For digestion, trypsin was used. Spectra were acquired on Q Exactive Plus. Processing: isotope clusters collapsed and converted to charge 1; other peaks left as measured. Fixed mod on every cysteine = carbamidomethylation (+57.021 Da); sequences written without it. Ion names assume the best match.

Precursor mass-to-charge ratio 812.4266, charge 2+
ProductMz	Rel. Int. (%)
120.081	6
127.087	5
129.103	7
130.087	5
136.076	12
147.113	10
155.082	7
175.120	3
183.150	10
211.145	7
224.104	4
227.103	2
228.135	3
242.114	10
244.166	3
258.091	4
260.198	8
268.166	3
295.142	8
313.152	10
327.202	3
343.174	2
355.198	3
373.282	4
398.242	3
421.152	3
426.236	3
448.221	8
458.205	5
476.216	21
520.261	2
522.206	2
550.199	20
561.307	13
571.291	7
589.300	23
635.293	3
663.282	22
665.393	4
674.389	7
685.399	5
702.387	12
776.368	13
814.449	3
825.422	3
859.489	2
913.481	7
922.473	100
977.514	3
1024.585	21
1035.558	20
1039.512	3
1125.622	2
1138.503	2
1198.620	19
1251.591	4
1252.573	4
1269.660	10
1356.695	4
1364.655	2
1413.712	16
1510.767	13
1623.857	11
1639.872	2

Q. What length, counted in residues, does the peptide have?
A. Residues: 14.

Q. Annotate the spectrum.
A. 127.087 (internal PG-CO) | 129.103 (y(1)-H2O) | 130.087 (y(1)-NH3) | 136.076 (Y immonium) | 147.113 (y(1)) | 155.082 (internal PG) | 183.150 (a(2)) | 211.145 (b(2)) | 224.104 (internal PGS-H2O) | 242.114 (internal PGS) | 258.091 (internal PC) | 260.198 (y(2)) | 268.166 (b(3)) | 313.152 (internal PGSA) | 327.202 (a(4)) | 355.198 (b(4)) | 373.282 (y(3)) | 398.242 (a(5)) | 421.152 (internal PCY) | 426.236 (b(5)) | 476.216 (internal PGSAY) | 550.199 (internal PCYE) | 561.307 (a(6)) | 571.291 (b(6)-H2O) | 589.300 (b(6)) | 663.282 (internal PCYEI) | 665.393 (y(5)) | 674.389 (a(7)) | 702.387 (b(7)) | 776.368 (internal PCYEII) | 825.422 (y(6)) | 922.473 (y(7)) | 1035.558 (y(8)) | 1198.620 (y(9)) | 1269.660 (y(10)) | 1356.695 (y(11)) | 1364.655 (b(12)) | 1413.712 (y(12)) | 1510.767 (y(13)) | 1623.857 (prec)

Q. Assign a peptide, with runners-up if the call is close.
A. LPGSAYIPCYEIIK, 99%

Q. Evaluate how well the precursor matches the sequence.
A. Since the calculated m/z is 812.4262, the error works out to +0.5 ppm.

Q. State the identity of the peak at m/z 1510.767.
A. mz=1510.767; ion=y(13); description=the last 13 residues (PGSAYIPCYEIIK), charge 1+

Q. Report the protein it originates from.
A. Pyrimidine/purine nucleotide 5'-monophosphate nucleosidase (TUM16652_20100, A0ABD0BPH4), residues 441 to 454; number of other genes with the same peptide: 1.